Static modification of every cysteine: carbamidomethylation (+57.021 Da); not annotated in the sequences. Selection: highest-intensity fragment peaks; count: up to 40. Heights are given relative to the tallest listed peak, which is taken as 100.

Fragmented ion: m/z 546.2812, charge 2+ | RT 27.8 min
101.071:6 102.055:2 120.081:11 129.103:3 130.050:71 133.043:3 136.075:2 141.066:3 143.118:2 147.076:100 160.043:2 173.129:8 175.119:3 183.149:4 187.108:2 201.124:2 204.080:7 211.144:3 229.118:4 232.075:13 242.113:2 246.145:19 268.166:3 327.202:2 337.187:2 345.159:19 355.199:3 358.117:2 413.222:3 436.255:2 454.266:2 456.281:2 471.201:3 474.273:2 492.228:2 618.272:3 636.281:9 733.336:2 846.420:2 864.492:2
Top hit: CALFSGPLVQ (99%)
Modified residues: only the fixed ones | Calculated monoisotopic mass: 1090.5481 Da | Precursor neutral mass: 1090.548 Da | Peptide ends: one end was not made by the enzyme
Peaks accounted for: 147.076 (y1), 246.145 (y2), 456.281 (y4), 232.075 (b2), 345.159 (b3), 492.228 (b4), 636.281 (b6), 733.336 (b7), 846.420 (b8), 130.050 (y1-NH3), 229.118 (y2-NH3), 618.272 (b6-H2O), 133.043 (a1), 204.080 (a2), 183.149 (internal PL-CO), 211.144 (internal PL), 242.113 (internal SGP), 268.166 (internal GPL), 355.199 (internal SGPL), 101.071 (imm. Q), 120.081 (imm. F)

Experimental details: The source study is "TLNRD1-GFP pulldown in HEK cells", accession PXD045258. Species sampled: Homo sapiens. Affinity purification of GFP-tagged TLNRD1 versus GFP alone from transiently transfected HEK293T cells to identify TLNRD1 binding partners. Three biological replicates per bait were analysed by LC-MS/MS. Sample details: strain: HEK293T; material: cell lysate; genotype: transient expression of GFP-TLNRD1; treatment: GFP-TLNRD1 bait; medium: DMEM with 10% fetal bovine serum; extract: GFP-Trap pulldown. The digesting enzyme was trypsin. Instrument: Orbitrap Fusion Lumos (fragmentation by HCD).